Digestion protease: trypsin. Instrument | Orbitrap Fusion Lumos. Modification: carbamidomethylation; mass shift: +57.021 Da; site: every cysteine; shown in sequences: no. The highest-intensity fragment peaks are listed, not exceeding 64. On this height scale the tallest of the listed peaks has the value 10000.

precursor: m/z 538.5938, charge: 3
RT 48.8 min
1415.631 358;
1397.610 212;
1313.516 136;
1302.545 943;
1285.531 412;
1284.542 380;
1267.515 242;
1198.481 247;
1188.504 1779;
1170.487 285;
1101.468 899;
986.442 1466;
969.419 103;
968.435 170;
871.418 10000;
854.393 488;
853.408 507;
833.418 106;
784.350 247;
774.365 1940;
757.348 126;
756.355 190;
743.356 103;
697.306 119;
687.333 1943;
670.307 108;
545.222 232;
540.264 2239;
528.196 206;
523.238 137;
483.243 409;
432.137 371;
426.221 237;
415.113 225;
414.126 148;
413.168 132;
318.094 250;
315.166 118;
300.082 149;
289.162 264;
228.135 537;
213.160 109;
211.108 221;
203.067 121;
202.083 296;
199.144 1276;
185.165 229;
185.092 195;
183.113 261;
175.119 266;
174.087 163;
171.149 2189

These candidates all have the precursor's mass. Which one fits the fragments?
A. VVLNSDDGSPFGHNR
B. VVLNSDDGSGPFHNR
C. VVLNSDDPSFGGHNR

The answer is C, VVLNSDDPSFGGHNR. Matches among the b and y ions: 12 for A, 11 for B and 15 for C.

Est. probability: 99%
Ions assigned:
171.15: a2
174.09: int. NS-CO
175.12: y1
185.09: int. PS
185.17: int. VL-CO
199.14: b2
202.08: int. NS
203.07: int. SD
213.16: int. VL
228.14: int. LN
289.16: y2
300.08: int. SDD-H2O
315.17: int. LNS
318.09: int. SDD
426.22: y3
432.14: int. NSDD
483.24: y4
523.24: y5-NH3
540.26: y5
670.31: y6-NH3
687.33: y6
743.36: b7
756.36: y7-H2O
774.37: y7
853.41: y8-H2O
854.39: y8-NH3
871.42: y8
968.44: y9-H2O
969.42: y9-NH3
986.44: y9
1101.47: y10
1170.49: y11-H2O
1188.50: y11
1284.54: y12-H2O
1285.53: y12-NH3
1302.55: y12
1397.61: y13-H2O
1415.63: y13